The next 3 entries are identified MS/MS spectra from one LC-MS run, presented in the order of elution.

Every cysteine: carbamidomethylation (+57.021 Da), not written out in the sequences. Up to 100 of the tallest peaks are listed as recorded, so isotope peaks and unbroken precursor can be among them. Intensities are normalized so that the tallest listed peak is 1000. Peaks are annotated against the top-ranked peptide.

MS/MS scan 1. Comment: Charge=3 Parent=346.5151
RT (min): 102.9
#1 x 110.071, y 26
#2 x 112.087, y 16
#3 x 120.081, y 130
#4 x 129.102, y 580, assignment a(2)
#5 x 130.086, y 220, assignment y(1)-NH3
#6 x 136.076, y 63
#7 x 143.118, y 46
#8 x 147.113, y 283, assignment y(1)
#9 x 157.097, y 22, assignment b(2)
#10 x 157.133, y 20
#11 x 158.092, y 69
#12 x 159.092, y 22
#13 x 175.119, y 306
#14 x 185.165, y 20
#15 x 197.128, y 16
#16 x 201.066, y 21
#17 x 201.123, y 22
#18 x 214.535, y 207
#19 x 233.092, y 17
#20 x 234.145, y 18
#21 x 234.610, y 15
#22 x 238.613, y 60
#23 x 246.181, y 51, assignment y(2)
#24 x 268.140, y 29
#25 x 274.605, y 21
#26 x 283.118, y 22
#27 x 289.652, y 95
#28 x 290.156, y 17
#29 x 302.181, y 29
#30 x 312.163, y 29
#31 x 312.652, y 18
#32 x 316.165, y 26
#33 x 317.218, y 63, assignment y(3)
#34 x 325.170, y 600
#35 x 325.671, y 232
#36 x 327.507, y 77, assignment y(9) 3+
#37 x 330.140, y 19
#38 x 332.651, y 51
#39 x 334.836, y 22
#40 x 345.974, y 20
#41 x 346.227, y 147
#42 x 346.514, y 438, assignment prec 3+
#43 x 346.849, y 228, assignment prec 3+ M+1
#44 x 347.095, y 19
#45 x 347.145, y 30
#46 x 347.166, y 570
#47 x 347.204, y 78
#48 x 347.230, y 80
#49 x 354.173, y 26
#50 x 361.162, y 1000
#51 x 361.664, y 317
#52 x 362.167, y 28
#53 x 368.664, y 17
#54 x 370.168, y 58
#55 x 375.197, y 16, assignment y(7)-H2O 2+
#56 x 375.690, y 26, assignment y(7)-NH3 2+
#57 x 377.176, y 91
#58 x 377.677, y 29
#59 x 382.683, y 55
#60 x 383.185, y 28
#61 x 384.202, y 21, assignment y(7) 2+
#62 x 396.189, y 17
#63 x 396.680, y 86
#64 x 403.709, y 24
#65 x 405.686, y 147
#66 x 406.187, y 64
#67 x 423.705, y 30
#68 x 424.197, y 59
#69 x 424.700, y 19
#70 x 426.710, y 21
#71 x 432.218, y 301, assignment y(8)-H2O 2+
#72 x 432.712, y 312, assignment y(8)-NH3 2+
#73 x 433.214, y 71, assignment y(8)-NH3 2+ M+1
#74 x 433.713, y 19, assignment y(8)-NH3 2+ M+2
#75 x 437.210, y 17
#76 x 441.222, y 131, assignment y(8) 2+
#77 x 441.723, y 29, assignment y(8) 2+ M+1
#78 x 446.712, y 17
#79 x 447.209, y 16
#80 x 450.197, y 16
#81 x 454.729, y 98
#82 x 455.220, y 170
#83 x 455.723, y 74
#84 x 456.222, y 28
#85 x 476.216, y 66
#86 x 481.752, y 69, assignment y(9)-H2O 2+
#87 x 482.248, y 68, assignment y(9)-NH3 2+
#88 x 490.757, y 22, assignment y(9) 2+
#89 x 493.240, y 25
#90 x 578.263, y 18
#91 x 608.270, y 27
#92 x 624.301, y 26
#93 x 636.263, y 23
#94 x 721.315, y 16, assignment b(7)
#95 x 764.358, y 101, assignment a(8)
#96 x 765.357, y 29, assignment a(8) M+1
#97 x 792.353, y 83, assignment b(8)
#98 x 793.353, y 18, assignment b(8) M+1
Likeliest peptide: GVNILADAVK with a calcium ion in place of two protons (+37.947 Da) (unlocalised) (fairly high, 90%)

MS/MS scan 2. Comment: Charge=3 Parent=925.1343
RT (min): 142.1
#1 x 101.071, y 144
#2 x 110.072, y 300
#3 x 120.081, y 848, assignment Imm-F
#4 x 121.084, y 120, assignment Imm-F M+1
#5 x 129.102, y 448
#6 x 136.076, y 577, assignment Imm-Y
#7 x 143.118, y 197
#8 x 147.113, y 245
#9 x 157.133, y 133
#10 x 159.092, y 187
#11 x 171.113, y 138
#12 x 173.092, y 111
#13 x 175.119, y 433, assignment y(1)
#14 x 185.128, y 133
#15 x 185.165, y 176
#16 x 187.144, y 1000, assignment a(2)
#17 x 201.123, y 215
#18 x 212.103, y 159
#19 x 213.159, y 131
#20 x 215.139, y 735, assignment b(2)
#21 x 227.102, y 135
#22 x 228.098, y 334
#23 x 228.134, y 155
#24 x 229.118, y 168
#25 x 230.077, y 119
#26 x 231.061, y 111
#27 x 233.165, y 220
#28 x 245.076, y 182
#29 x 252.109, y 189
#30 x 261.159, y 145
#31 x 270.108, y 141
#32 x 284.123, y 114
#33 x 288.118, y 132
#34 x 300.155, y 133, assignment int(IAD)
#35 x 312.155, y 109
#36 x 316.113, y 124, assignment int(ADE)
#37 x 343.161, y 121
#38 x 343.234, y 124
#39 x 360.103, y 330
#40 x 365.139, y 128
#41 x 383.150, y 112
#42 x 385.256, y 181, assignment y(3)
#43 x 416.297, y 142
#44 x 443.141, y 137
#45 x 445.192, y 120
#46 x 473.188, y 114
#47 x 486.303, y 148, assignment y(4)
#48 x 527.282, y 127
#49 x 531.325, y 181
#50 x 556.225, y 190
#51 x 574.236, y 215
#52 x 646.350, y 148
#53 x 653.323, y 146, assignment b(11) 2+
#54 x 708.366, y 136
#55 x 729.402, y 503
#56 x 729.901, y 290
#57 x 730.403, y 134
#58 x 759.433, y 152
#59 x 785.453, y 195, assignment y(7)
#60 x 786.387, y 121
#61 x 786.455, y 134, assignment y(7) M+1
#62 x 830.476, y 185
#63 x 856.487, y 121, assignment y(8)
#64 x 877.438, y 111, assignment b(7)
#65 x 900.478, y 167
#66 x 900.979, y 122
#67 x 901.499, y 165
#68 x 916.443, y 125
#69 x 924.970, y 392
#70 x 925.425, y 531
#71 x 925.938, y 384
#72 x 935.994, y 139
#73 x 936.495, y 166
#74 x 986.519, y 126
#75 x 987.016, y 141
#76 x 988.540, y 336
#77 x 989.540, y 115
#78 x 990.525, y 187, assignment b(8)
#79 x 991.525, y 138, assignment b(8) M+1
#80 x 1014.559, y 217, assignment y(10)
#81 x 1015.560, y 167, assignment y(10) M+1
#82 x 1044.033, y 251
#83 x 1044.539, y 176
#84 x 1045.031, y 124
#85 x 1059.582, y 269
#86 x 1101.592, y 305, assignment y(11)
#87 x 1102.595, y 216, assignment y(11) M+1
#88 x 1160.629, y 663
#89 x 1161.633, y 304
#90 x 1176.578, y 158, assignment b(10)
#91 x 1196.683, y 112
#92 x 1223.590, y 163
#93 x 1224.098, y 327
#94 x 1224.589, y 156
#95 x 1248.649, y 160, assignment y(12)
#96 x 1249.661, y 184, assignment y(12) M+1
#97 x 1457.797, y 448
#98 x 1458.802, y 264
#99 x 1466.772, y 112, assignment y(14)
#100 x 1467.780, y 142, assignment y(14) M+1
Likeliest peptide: ITRDEVYIADEAFFSGTAAEVTPIR with an M+2 precursor (high, 98%)

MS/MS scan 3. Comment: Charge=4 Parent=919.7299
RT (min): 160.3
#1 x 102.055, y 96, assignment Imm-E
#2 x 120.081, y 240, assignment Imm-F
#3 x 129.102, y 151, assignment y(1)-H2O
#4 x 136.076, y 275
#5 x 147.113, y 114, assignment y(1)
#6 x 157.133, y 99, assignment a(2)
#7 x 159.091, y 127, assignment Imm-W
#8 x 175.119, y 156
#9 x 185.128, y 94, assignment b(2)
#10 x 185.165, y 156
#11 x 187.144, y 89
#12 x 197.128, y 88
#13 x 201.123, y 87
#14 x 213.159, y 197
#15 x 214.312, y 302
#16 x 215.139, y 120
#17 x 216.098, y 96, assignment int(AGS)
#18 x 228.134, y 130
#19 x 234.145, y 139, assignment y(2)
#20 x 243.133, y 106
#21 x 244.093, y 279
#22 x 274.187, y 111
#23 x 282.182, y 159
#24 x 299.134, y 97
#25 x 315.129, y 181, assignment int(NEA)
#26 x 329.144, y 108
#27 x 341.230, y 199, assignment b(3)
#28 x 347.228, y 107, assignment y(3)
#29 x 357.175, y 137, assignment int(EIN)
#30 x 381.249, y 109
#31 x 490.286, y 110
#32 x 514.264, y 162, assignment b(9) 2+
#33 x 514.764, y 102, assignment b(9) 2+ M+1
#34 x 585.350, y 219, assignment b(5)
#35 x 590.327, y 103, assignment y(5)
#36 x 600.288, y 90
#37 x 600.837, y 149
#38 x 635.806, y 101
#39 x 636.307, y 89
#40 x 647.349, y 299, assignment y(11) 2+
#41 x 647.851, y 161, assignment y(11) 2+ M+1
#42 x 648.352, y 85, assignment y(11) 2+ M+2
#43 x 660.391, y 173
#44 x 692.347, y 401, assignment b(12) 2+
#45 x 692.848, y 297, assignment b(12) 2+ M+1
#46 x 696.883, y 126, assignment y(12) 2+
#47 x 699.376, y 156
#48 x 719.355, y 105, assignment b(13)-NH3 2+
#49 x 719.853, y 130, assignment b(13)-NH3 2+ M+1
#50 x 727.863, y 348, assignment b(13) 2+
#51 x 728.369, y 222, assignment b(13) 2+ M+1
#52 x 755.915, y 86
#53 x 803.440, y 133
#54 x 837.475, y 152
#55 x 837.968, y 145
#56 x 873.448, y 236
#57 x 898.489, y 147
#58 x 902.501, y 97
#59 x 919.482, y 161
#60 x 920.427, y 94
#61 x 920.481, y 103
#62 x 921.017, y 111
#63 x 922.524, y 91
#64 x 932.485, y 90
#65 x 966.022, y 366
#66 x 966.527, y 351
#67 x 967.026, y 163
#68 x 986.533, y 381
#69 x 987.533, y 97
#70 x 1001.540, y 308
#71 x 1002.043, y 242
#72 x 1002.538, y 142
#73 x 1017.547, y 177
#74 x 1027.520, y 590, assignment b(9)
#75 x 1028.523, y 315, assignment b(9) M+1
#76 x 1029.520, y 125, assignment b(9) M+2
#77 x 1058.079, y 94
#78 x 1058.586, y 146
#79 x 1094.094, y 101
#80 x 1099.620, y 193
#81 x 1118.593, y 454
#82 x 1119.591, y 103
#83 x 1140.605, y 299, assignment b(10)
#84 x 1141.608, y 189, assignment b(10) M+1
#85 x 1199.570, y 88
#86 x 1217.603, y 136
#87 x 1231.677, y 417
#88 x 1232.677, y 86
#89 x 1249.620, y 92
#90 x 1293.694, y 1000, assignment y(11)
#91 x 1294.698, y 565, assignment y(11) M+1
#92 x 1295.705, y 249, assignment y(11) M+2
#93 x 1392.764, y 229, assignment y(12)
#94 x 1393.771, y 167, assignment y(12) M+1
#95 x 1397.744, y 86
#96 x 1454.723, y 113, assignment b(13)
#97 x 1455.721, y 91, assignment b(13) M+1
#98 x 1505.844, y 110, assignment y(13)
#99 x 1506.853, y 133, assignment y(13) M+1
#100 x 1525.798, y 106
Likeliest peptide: AIRPFPTN(deam)EINEALAGSECVIVPEHNIIGWLSK (high, 98%)

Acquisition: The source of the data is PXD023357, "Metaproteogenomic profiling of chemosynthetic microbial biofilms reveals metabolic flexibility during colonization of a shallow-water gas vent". The sample: organism: microbial mat metagenome (Epsilon- and Gammaproteobacteria); material: filamentous microbial biofilm; setting: shallow-water marine gas vent, about 3 m depth; extract: total protein, Laemmli buffer and urea, in-gel trypsin digest; method: label-free nanoLC-MS/MS, C18, Q Exactive HF, data-dependent acquisition. The enzyme used for digestion was trypsin.